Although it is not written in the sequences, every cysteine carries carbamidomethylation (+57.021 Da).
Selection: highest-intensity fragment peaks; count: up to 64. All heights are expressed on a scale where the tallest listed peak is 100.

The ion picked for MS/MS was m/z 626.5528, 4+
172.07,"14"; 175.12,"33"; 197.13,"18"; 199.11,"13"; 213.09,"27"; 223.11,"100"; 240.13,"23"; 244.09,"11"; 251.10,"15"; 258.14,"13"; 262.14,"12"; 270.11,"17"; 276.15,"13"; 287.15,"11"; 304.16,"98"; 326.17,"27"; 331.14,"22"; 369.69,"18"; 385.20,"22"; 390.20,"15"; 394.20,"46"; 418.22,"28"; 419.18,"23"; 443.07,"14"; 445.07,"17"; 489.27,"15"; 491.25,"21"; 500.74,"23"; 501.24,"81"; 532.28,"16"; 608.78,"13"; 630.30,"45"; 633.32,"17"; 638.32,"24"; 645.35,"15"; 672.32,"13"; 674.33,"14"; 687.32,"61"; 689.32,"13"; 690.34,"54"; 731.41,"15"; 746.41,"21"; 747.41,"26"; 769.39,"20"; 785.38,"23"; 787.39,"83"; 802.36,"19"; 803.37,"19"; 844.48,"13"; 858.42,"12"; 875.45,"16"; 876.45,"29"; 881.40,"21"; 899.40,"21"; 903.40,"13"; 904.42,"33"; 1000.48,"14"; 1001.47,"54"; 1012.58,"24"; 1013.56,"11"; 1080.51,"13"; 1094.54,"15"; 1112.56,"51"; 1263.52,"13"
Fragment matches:
- 175.12: y1
- 304.16: y2
- 419.18: y3
- 532.28: y4
- 633.32: y5
- 690.34: y6
- 787.39: y7
- 394.20: y7++
- 1112.56: y10
- 418.22: b3
- 258.14: b4++
- 630.30: b5
- 687.32: b6
- 899.40: b8
- 672.32: y6-H2O
- 769.39: y7-H2O
- 385.20: y7-H2O++
- 1094.54: y10-H2O
- 287.15: b2-NH3
- 881.40: b8-H2O
- 785.38: b15-H2O++
- 197.13: PV internal
- 213.09: PD internal
- 270.11: PDG internal
- 326.17: PVE internal
Possible sequences: {"FRNPDGPDGSGYKPVEPGTIDER": "very high"}
Mods: none
Chemical formula: C108H163N31O38
Monoisotopic mass: 2502.1775 Da
Precursor error: +1.8 ppm
Intensity explained: 48%
Taxon: Caenorhabditis elegans
Order taken from the database: F1-N3, P7-D8, G9-K13, P14-E16

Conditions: Species listed for the study: Caenorhabditis elegans and Homo sapiens. The protease here was trypsin. Which instrument and fragmentation? Q Exactive HF and HCD.